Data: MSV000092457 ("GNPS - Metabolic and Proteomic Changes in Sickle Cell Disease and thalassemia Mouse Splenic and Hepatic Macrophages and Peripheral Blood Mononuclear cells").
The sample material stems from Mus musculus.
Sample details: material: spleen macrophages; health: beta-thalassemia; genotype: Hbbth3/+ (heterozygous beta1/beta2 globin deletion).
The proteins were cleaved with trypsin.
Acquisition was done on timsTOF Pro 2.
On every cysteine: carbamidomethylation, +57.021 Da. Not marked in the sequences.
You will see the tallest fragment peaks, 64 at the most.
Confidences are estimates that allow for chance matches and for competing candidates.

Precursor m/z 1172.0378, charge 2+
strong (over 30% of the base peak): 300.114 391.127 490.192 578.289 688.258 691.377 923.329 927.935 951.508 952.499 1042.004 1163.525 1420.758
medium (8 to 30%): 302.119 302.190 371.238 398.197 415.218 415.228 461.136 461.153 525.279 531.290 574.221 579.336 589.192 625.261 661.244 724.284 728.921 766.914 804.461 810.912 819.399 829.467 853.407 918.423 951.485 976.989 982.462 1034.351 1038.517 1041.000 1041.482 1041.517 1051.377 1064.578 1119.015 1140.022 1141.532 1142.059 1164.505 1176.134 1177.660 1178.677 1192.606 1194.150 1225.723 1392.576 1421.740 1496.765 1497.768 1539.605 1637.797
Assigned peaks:
415.228 y4
578.289 y5
691.377 y6
804.461 y7
951.508 y8
1064.578 y9
1177.660 y10
1420.758 y12
1637.797 y14
819.399 y14 2+
976.989 y17 2+
1041.482 y18 2+
391.127 b3
490.192 b4
923.329 b8
1051.377 b9
1392.576 b12
1539.605 b13
398.197 y4-NH3
918.423 y16-H2O 2+
688.258 b6-H2O
1034.351 b9-NH3
1163.525 precursor-NH3 2+
Call: TCEVSEGCQDLIM(ox)LLYNGPK (prob. 99%)
Theoretical neutral mass: 2342.0593 Da; Precursor error: +0.8 ppm; Cleavages seen: 13 of 19; Precursor neutral mass: 2342.061 Da; Stretches of unproven order: T1-C2, S5-E6, G7-C8, N17-K20